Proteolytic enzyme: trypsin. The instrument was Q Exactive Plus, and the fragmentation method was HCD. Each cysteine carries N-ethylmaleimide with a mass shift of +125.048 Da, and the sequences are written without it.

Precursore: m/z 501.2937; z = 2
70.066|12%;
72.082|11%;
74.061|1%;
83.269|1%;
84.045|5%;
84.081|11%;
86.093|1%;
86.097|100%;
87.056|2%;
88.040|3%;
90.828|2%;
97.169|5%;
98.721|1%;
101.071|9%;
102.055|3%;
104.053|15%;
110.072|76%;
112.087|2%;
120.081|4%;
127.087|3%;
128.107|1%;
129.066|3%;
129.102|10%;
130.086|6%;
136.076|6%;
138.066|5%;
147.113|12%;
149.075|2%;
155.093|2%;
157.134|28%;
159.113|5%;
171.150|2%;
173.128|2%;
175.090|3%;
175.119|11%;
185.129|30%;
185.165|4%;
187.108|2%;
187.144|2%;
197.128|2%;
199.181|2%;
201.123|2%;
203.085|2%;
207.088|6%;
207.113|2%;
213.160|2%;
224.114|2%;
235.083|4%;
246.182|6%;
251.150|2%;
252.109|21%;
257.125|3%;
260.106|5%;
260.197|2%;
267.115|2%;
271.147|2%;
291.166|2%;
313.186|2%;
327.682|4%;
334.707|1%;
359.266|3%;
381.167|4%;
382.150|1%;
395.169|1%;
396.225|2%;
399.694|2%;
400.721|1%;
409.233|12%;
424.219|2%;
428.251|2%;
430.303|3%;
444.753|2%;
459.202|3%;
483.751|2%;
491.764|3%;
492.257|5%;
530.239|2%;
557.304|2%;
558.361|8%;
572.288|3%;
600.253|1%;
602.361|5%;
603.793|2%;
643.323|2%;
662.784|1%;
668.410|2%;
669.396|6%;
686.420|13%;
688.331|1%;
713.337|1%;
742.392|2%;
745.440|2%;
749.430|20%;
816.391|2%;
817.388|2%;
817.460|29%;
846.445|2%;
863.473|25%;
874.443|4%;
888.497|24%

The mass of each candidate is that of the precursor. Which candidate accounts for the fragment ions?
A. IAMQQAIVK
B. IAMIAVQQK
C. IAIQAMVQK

The answer is A. The b and y ion matches total 13 for A, 7 for B and 6 for C.

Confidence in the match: 99%
Labelled peaks:
y1+ +K	147.113
y2+ +V	246.182
y3+ +I	359.266
y4+ +A	430.303
y5+ +Q	558.361
y6+ +Q	686.420
y7+ +M	817.460
y7++	409.233
y8+ +A	888.497
y8++	444.753
b2+ +IA	185.129
b5+ +MQQ	572.288
b6+ +A	643.323
y1-H2O+	129.102
y1-NH3+	130.086
y6-NH3+	669.396
y7-NH3++	400.721
a2+	157.134
internal AM-CO	175.090
internal IV-CO	185.165
internal AM	203.085
internal IV	213.160
internal QQ	257.125
internal MQ	260.106
internal QAI	313.186
internal AMQQ	459.202
immonium V	72.082
immonium Q-NH3	84.045
immonium K-NH3	84.081
immonium L/I	86.097
immonium Q	101.071
immonium M	104.053
Apparently also in the isolation window: HNFSNLLR/2 at m/z 500.77, with y1+ 175.119, b2+ 252.109, b5+ 600.253, y5+ 602.361, b6+ 713.337, y6+ 749.430, y7+ 863.473